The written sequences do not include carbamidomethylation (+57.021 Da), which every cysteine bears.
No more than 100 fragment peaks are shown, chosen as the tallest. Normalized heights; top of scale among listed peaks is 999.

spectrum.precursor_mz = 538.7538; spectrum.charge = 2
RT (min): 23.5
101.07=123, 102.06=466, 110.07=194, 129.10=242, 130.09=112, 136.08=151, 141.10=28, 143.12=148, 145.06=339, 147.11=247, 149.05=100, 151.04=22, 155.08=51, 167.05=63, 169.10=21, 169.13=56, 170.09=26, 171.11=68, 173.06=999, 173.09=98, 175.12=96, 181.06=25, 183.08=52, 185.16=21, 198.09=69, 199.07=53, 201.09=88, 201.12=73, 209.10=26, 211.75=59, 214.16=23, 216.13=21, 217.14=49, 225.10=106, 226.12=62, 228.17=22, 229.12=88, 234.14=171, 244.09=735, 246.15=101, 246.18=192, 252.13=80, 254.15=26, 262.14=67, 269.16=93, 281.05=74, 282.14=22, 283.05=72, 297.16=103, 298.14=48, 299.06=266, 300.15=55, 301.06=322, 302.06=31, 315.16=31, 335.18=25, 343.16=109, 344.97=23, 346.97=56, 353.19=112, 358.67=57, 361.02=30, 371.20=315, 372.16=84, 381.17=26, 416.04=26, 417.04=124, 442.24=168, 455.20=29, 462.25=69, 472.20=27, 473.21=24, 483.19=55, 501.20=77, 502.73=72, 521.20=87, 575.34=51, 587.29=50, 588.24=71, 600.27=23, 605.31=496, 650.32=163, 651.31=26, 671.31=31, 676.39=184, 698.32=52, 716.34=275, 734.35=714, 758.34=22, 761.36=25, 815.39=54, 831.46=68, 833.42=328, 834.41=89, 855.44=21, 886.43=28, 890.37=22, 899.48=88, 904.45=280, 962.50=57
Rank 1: [Carbamyl]-EAVEYAHSK
ID confidence: highly likely, 90%
PTMs: carbamylation on the N-terminus
Chemical formula: C46H69N13O17
Monoisotopic mass: 1075.4934 Da
Explained intensity: 62%
Protein's organism: Clostridioides difficile
Neutral mass: 1075.493 Da
Order taken from the database: none
Labelled peaks:
m/z 102.06: immonium E
m/z 110.07: immonium H
m/z 129.10: y1-H2O
m/z 130.09: y1-NH3
m/z 136.08: immonium Y
m/z 143.12: internal AV-CO
m/z 145.06: a1
m/z 147.11: y1
m/z 171.11: internal AV
m/z 173.06: b1
m/z 201.12: internal VE-CO
m/z 209.10: internal AH
m/z 216.13: y2-H2O
m/z 225.10: internal HS
m/z 229.12: internal VE
m/z 234.14: y2
m/z 244.09: b2
m/z 282.14: internal AVE-H2O
m/z 300.15: internal AVE
m/z 315.16: a3
m/z 343.16: b3
m/z 353.19: y3-H2O
m/z 358.67: y6-H2O^2
m/z 371.20: y3
m/z 372.16: internal YAH
m/z 442.24: y4
m/z 472.20: b4
m/z 605.31: y5
m/z 716.34: y6-H2O
m/z 734.35: y6
m/z 833.42: y7
m/z 904.45: y8

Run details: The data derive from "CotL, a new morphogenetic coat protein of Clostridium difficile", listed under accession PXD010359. The sample under study is from Clostridioides difficile 630. Conditions of this sample: strain: 630; material: spores; extract: total spore proteins, urea 8 M. Proteolysis was carried out with trypsin. Note that the data were acquired on Q Exactive HF with HCD fragmentation.